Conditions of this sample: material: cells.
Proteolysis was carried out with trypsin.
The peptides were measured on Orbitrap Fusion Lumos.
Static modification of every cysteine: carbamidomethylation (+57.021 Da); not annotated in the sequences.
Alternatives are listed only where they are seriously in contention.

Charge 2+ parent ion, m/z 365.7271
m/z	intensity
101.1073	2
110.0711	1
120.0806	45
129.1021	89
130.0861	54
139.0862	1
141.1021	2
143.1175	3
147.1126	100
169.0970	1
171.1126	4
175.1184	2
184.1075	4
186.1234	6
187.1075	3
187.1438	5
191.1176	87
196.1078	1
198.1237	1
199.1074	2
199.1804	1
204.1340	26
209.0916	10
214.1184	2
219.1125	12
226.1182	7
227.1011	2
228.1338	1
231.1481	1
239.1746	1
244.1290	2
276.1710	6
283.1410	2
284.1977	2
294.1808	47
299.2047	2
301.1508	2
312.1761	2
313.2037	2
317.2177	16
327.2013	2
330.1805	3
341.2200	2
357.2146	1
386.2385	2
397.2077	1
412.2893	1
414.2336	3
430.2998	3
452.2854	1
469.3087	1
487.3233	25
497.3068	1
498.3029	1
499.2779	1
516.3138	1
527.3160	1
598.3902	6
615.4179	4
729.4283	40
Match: DKGLLGK - 99%
Modified residues: none | Formula: C32H59N9O10 | Calculated mass: 729.4385 Da | Explained intensity: 55% | Bonds covered: 6 of 6 | Measured neutral mass: 729.440 Da | Order not fixed by the main ion series: none
Fragment matches: 147.1126: y1; 129.1021: y1-18; 130.0861: y1-17; 204.1340: y2; 487.3233: y5; 317.2177: y3; 226.1182: b2-18; 186.1234: y2-18; 598.3902: y6-17; 615.4179: y6; 187.1075: y2-17; 430.2998: y4; 414.2336: b4; 386.2385: a4; 101.1073: immonium K; 244.1290: b2; 301.1508: b3; 227.1011: b2-17; 283.1410: b3-18; 199.1074: b4-17^2; 341.2200: int. GLLG; 284.1977: int. GLL; 299.2047: y3-18; 412.2893: y4-18; 527.3160: b5; 357.2146: precursor-17^2; 397.2077: b4-17